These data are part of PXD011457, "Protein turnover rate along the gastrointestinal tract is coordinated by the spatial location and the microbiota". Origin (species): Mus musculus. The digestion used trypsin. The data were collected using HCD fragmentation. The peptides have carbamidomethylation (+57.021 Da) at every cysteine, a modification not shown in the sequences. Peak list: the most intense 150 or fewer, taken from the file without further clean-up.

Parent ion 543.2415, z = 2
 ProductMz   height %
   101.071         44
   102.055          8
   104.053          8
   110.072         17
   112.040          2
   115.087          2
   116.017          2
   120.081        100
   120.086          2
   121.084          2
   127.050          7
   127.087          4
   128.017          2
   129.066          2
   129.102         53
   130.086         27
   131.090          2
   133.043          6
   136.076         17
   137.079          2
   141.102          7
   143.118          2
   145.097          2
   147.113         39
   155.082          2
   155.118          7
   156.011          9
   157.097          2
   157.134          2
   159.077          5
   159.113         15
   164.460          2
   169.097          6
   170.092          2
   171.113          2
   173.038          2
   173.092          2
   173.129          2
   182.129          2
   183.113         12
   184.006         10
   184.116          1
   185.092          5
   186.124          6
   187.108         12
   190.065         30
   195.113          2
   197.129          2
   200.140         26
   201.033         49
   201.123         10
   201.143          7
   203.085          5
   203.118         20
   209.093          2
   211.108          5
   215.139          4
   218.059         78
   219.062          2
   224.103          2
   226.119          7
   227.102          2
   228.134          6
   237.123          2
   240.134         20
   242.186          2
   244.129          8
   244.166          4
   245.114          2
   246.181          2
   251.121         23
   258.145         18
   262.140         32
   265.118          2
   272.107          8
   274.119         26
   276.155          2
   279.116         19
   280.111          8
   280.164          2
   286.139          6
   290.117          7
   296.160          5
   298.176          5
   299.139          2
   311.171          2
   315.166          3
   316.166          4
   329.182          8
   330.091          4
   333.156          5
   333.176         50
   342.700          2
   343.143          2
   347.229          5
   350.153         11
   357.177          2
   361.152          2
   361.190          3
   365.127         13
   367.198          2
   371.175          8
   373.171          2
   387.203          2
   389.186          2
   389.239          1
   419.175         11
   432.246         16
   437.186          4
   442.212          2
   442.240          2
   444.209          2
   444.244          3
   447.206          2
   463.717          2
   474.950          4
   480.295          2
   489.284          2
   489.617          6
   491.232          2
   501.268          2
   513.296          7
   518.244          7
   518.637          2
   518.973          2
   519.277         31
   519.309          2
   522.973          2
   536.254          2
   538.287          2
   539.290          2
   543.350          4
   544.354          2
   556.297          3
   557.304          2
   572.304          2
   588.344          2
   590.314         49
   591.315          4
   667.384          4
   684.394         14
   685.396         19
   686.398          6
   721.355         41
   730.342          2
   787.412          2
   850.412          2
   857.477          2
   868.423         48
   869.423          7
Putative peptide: GCFMASVADK
Chance of being right: 0.99
Modified residues: only the fixed ones
Theoretical neutral mass: 1084.4682 Da
Mass error: +0.3 ppm
Explained intensity: 60%
Bond coverage: 8 of 9
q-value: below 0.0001
Taxon: Mus musculus
Identified fragments: 147.113: y1, 262.140: y2, 333.176: y3, 432.246: y4, 519.277: y5, 590.314: y6, 721.355: y7, 868.423: y8, 218.059: b2, 365.127: b3, 129.102: y1-H2O, 130.086: y1-NH3, 244.129: y2-H2O, 245.114: y2-NH3, 315.166: y3-H2O, 501.268: y5-H2O, 572.304: y6-H2O, 850.412: y8-H2O, 190.065: a2, 143.118: internal-VA-CO, 159.077: internal-AS, 159.113: internal-SV-CO, 169.097: internal-SV-H2O, 171.113: internal-VA, 187.108: internal-SV, 203.085: internal-MA, 240.134: internal-ASV-H2O, 251.121: internal-FM-CO, 258.145: internal-ASV, 272.107: internal-MAS-H2O, 279.116: internal-FM, 286.139: internal-VAD, 290.117: internal-MAS, 329.182: internal-ASVA, 350.153: internal-FMA, 373.171: internal-SVAD, 389.186: internal-MASV, 437.186: internal-FMAS, 104.053: immonium M, 120.081: immonium F, 133.043: immonium C(cam), 121.084: immonium F iso1, 131.090: y1-NH3 iso1, 219.062: b2 iso1, 591.315: y6 iso1, 869.423: y8 iso1